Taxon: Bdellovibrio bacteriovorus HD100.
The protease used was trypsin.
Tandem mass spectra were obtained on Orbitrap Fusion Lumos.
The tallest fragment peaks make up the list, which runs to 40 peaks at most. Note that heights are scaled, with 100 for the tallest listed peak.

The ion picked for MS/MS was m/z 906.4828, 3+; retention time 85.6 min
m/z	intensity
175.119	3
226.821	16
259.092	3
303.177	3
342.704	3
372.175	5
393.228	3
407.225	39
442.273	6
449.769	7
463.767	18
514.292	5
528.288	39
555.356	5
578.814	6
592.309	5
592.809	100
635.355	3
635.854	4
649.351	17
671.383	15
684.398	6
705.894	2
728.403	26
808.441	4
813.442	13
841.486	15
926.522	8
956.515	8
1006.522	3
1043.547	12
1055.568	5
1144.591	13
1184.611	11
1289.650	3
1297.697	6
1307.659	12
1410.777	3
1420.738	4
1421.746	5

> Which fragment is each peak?
y1 +R: 175.119
y2 +Q: 303.177
y6: 671.383
y7 +G: 728.403
y8 +L: 841.486
y9 +D: 956.515
y10 +S: 1043.547
y11 +T: 1144.591
y12 +Y: 1307.659
y13 +L: 1420.738
b1 +(tmtpro)-H: 442.273
b2 +L: 555.356
b3 +E: 684.398
b3^2: 342.704
b4 +E: 813.442
b4^2: 407.225
b5 +I: 926.522
b5^2: 463.767
b6 +E: 1055.568
b6^2: 528.288
b7 +E: 1184.611
b7^2: 592.809
b8 +I: 1297.697
b8^2: 649.351
b9 +L: 1410.777
b9^2: 705.894
y12-18: 1289.650
EE internal: 259.092
LEE internal: 372.175
y13 13C: 1421.746

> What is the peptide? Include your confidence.
* (tmtpro)-HLEEIEEILYTSDLGPATVQR 0.99

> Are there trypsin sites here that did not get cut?
Count: 0.

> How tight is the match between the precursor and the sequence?
Error +0.8 ppm vs. calculated m/z 906.4821.